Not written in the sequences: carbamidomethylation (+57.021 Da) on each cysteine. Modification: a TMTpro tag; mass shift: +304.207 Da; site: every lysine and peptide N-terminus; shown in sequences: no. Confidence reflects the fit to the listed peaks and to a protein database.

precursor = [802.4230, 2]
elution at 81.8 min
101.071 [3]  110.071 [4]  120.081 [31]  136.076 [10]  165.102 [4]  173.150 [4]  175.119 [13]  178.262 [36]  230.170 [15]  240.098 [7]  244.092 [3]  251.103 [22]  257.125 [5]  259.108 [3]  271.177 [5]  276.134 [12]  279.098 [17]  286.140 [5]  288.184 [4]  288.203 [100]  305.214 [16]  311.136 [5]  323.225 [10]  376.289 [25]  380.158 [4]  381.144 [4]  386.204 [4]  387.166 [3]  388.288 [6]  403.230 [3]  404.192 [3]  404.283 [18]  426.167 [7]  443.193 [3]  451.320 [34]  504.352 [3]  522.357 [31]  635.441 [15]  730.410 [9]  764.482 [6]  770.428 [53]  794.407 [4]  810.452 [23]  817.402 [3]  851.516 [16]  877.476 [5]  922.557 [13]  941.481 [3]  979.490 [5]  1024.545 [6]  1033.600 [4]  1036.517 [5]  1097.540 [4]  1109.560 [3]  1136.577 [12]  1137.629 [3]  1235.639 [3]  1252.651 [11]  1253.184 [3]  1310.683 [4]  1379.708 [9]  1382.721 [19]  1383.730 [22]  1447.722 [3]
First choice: VM(ox)QDFFIDLR
Probability correct: 0.90
Calculated monoisotopic mass: 1602.8401 Da
Precursor mass error: -5.4 ppm
Intensity explained: 47%
Backbone bonds with an ion: 6 of 9
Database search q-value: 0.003
Marked peaks: 288.203 [y2], 770.428 [precursor-CH4SO^2], 120.081 [Imm-F], 376.289 [a1], 810.452 [y6], 404.283 [b1], 305.214 [tag ion], 175.119 [y1], 1136.577 [y9-CH4SO], 1252.651 [b8-CH4SO], 730.410 [b4-CH4SO], 1024.545 [b6-CH4SO], 877.476 [b5-CH4SO], 271.177 [y2-NH3], 1036.517 [y8-NH3], 794.407 [b4], 386.204 [y3-NH3], 101.071 [Imm-Q], 941.481 [b5], 403.230 [y3], 1137.629 [b7-CH4SO]

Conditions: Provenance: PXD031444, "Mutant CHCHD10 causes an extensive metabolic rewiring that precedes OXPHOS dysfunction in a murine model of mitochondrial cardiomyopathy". The sample was obtained from Mus musculus. The study asks how mutant CHCHD10 drives metabolic rewiring and the mitochondrial integrated stress response in the heart before bioenergetic failure. Heart tissue from CHCHD10 knock-in mutant mice and wild-type controls was profiled by proteomics. Recorded for this sample: material: heart. Cleaved with trypsin. MS2 spectra: HCD, acquired on Orbitrap Fusion Lumos.